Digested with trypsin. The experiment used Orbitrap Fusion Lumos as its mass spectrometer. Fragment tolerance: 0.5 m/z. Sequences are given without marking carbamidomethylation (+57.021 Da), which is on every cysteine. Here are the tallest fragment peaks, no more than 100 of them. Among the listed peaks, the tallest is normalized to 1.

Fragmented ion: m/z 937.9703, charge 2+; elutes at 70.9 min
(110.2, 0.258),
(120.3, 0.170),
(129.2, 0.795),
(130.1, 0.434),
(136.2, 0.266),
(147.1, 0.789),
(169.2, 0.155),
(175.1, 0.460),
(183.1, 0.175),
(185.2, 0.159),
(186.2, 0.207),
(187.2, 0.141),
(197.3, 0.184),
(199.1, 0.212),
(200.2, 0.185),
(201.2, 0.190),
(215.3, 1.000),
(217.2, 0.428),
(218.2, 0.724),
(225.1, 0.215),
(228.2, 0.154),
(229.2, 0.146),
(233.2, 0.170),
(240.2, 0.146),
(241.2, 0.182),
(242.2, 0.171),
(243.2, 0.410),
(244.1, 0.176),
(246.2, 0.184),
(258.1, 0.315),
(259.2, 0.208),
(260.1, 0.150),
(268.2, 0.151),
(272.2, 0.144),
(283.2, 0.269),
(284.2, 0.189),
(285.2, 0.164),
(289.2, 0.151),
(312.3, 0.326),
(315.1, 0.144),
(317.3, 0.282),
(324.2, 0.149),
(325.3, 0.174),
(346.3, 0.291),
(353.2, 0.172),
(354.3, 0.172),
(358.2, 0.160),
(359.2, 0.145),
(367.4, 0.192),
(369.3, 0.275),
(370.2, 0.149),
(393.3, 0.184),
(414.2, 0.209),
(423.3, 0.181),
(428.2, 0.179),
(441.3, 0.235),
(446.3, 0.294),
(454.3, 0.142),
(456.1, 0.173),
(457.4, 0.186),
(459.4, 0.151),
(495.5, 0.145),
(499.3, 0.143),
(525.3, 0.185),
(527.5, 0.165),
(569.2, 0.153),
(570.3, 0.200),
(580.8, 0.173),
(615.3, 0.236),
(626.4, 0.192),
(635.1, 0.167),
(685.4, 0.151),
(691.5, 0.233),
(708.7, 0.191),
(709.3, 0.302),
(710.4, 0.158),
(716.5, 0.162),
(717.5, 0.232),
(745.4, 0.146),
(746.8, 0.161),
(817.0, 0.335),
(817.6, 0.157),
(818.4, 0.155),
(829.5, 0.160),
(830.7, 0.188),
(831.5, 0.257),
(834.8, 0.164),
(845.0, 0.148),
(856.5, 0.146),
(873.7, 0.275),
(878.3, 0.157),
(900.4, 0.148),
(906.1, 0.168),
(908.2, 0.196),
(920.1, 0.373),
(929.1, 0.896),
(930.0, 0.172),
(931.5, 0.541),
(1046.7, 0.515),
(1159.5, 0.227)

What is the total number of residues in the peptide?
The peptide is 16 residues long.

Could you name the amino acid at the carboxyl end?
Lysine [K].

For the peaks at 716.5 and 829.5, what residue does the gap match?
The distance between the peaks is 113.0, which fits the residue mass of leucine or isoleucine (L/I), 113.1.

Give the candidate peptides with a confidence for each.
ELSEEQIDTLRDEVAK (firm, 99%)

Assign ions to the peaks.
129.2 = y1-H2O, 147.1 = y1, 215.3 = a2, 218.2 = y2, 225.1 = b2-H2O, 243.2 = b2, 312.3 = b3-H2O, 317.3 = y3, 441.3 = b4-H2O, 446.3 = y4, 459.4 = b4, 570.3 = b5-H2O, 709.3 = y12 2+, 716.5 = b6, 717.5 = y6, 817.0 = y14 2+, 829.5 = b7, 873.7 = y15 2+, 929.1 = precursor-H2O 2+, 931.5 = y8, 1046.7 = y9, 1159.5 = y10

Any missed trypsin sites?
Cleavage was missed after R11, for a total of 1.

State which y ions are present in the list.
y1, y2, y3, y4, y6, y8, y9, y10, y12, y14 and y15.

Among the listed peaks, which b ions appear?
b2, b4, b6 and b7.